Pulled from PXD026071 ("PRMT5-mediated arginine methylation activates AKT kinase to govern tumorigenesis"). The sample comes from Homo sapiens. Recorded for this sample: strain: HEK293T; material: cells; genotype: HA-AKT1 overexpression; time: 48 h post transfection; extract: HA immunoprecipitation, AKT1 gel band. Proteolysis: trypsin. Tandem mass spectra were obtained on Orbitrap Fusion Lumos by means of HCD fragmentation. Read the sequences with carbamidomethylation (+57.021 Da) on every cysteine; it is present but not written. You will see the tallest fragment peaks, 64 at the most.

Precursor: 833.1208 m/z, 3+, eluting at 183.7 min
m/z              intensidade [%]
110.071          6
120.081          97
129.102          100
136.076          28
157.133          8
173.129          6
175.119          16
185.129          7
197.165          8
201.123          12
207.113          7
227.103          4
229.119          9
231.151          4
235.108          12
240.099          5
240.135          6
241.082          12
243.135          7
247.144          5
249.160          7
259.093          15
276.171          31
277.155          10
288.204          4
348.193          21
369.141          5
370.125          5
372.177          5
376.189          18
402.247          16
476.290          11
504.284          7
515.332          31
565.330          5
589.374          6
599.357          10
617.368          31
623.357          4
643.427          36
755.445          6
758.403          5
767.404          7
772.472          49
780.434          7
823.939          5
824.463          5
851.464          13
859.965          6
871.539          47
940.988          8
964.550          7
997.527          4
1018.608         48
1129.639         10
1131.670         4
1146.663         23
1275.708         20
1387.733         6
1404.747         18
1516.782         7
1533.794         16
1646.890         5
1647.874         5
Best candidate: (+27.99)-SIFKIYAIEEEQFVEKLNLR - 0.70; else SIFK(+27.99)IYAIEEEQFVEKLNLR - 0.15
Protein match: GATOR2 complex protein WDR24 (WDR24, Q96S15); Observed mass: 2496.341 Da
Assigned peaks for the first candidate: imm F 120.081, imm Y 136.076, int(AI-CO) 157.133, y1 175.119, int(AI) 185.129, a2 201.123, int(YA-CO) 207.113, b2 229.119, int(YA) 235.108, int(EE-H2O) 241.082, int(IE) 243.135, int(FV) 247.144, int(IY-CO) 249.160, int(EE) 259.093, int(FK) 276.171, int(IY) 277.155, y2 288.204, a3 348.193, int(IEE) 372.177, b3 376.189, y3 402.247, a4 476.290, b4 504.284, y4 515.332, y9-NH3^2 565.330, a5 589.374, b5-H2O 599.357, b5 617.368, y5 643.427, y6-NH3 755.445, y12-H2O^2 758.403, y12^2 767.404, y6 772.472, b6 780.434, y13^2 823.939, b7 851.464, y7 871.539, y15^2 940.988, b8 964.550, y16^2 997.527, y8 1018.608, y9-NH3 1129.639, y9 1146.663, y10 1275.708, y11-NH3 1387.733, y11 1404.747, y12-NH3 1516.782, y12 1533.794, y13 1646.890